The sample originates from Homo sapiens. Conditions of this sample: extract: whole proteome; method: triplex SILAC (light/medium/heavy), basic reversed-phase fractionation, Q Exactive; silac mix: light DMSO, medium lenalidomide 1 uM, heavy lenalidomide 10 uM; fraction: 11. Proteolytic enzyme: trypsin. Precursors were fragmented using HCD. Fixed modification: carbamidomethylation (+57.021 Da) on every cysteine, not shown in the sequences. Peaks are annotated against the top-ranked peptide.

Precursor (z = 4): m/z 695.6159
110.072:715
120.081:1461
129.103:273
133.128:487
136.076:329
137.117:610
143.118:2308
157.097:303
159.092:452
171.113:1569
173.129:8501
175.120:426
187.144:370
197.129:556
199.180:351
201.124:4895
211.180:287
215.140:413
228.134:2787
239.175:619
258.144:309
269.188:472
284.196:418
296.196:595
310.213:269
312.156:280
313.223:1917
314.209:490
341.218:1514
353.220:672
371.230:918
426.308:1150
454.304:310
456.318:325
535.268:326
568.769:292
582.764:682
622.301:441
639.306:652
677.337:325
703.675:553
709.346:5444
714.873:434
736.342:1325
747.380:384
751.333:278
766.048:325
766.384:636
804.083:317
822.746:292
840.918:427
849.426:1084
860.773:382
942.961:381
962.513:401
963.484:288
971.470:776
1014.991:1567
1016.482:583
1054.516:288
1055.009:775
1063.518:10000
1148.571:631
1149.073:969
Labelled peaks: y1 +R = 175.120 | y4 +SCL = 535.268 | y5 +S = 622.301 | y6 +N = 736.342 | y7 +L = 849.426 | y8 +I = 962.513 | y11++ +RYF = 714.873 | y13++ +HD = 840.918 | y15++ +GF = 942.961 | y16++ +G = 971.470 | y17++ +S = 1014.991 | y18++ +P = 1063.518 | y18+++ = 709.346 | y20++ +GL = 1148.571 | y20+++ = 766.048 | y22+++ +GL = 822.746 | b2 +SL = 201.124 | b3 +L = 314.209 | b4 +G = 371.230 | y18-H2O++ = 1054.516 | y18-NH3++ = 1055.009 | b3-H2O = 296.196 | b4-H2O = 353.220 | a2 = 173.129 | internal LG-CO = 143.118 | internal LG = 171.113 | internal LN = 228.134 | internal LLG = 284.196 | internal ILN = 341.218 | imm H = 110.072 | imm F = 120.081 | imm Y = 136.076 | y20+++ isotope = 766.384 | y20++ isotope = 1149.073
Call: SLLGLGLPSGGFHDRYFILNSSCLR 0.99
Mods: only the fixed ones; Molecular formula: C125H195N35O35S; Precursor error: +2.5 ppm; Bonds covered: 16 of 24; Source protein: Arf-GAP with Rho-GAP domain, ANK repeat and PH domain-containing protein 1 (ARAP1, Q96P48); Residues: 1288-1312; Species: Homo sapiens